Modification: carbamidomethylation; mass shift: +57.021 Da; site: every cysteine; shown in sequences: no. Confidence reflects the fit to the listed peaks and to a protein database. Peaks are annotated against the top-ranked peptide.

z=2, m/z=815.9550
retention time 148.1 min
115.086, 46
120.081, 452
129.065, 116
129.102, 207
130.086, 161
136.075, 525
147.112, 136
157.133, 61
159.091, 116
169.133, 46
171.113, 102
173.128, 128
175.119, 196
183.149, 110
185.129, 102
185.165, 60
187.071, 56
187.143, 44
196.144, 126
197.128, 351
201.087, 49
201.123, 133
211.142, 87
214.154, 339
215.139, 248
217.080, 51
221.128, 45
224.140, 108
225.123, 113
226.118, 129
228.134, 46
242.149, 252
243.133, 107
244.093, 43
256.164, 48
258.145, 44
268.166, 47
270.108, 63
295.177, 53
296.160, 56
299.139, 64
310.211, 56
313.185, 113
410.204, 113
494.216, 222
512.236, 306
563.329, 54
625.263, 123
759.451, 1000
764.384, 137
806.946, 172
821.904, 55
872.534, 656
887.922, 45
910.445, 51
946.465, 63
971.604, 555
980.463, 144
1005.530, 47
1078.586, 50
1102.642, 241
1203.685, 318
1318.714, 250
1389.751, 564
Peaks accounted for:
mz,ion
175.12,y1+
563.33,y4+
759.45,y6+
872.53,y7+
971.60,y8+
1102.64,y9+
1203.69,y10+
1318.71,y11+
1389.75,y12+
242.15,b2+
313.19,b3+
224.14,b2-H2O+
225.12,b2-NH3+
295.18,b3-H2O+
296.16,b3-NH3+
410.20,b4-H2O+
512.24,b5-NH3+
214.15,a2+
806.95,prec-H2O++
157.13,int(LA-CO)
169.13,int(PV-CO)
183.15,int(LP-CO)
185.13,int(LA)
187.07,int(AD)
197.13,int(PV)
211.14,int(LP)
217.08,int(DT)
310.21,int(VLP)
120.08,imm. F
Likeliest peptide: QLADTMVLPVIQFR
Reliability: confident, 99%
Precursor error: +2.6 ppm; Explained intensity: 64%; Backbone bonds with an ion: 9 of 13; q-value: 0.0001; Protein's organism: Mus musculus; Neutral mass: 1629.895 Da

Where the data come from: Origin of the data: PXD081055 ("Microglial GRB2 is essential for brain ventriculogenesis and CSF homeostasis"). The sample originates from Mus musculus. The sample: material: whole brain; genotype: microglia-specific Grb2 knockout (Cx3cr1-Cre Grb2 fl/fl); health: hydrocephalus. Digestion enzyme: trypsin. Precursors were fragmented using HCD; instrument: Q Exactive Plus.